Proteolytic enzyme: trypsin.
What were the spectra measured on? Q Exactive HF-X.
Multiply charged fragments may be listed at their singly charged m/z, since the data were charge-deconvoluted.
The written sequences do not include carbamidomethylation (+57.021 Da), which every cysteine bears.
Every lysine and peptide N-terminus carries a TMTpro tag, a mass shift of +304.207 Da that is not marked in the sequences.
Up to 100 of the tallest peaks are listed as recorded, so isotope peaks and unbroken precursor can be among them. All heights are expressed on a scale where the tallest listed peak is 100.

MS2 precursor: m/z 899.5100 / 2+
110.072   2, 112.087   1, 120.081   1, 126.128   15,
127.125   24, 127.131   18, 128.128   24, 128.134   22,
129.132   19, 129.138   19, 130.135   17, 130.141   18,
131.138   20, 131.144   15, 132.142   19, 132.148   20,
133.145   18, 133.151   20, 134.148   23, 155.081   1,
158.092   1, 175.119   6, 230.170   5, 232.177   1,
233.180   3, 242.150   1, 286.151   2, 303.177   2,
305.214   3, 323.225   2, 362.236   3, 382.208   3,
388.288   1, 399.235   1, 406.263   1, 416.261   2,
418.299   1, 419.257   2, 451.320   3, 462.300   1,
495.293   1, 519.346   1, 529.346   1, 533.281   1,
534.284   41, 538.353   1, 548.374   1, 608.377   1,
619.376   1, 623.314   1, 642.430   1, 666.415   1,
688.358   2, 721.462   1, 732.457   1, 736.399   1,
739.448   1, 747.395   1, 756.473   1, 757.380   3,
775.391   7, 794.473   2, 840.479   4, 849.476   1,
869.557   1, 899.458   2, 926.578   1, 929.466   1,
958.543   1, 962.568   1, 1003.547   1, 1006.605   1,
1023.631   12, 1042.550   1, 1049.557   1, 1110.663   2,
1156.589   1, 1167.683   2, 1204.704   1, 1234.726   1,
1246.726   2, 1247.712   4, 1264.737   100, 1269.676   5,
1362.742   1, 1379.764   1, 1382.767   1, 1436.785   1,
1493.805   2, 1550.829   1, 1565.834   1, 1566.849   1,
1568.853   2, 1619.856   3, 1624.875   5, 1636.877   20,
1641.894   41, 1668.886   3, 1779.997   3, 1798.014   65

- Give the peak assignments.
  [(112.087, "imm. R-NH3"), (126.128, "reporter ion"), (127.125, "reporter ion"), (127.131, "reporter ion"), (128.128, "reporter ion"), (128.134, "reporter ion"), (129.132, "reporter ion"), (129.138, "reporter ion"), (130.135, "reporter ion"), (130.141, "reporter ion"), (131.138, "reporter ion"), (131.144, "reporter ion"), (132.142, "reporter ion"), (132.148, "reporter ion"), (133.145, "reporter ion"), (133.151, "reporter ion"), (134.148, "reporter ion"), (155.081, "internal PG"), (158.092, "y1-NH3"), (175.119, "y1"), (242.150, "internal IQ"), (286.151, "y2-NH3"), (303.177, "y2"), (305.214, "cleaved tag"), (362.236, "b1"), (382.208, "internal PGLN"), (399.235, "y3-NH3"), (416.261, "y3"), (419.257, "b2"), (495.293, "internal PGLNL"), (529.346, "y4"), (534.284, "b3"), (608.377, "internal PGLNLL"), (642.430, "y5"), (688.358, "b5"), (739.448, "y6-NH3"), (747.395, "a6"), (756.473, "y6"), (757.380, "b6-H2O"), (775.391, "b6"), (869.557, "y7"), (926.578, "y8"), (929.466, "b8"), (1006.605, "y9-NH3"), (1023.631, "y9"), (1042.550, "b9"), (1110.663, "y10"), (1156.589, "b10"), (1167.683, "y11"), (1246.726, "y12-H2O"), (1247.712, "y12-NH3"), (1264.737, "y12"), (1269.676, "b11"), (1362.742, "y13-NH3"), (1379.764, "y13"), (1382.767, "b12"), (1436.785, "y14"), (1798.014, "precursor")]

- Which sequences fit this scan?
  GGDPGSPGLNLLIQR, 99%

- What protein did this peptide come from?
  5-oxoprolinase (OPLAH, A0A9F2REM7), residues 1150 to 1164.

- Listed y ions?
  y1, y2, y3, y4, y5, y6, y7, y8, y9, y10, y11, y12, y13 and y14.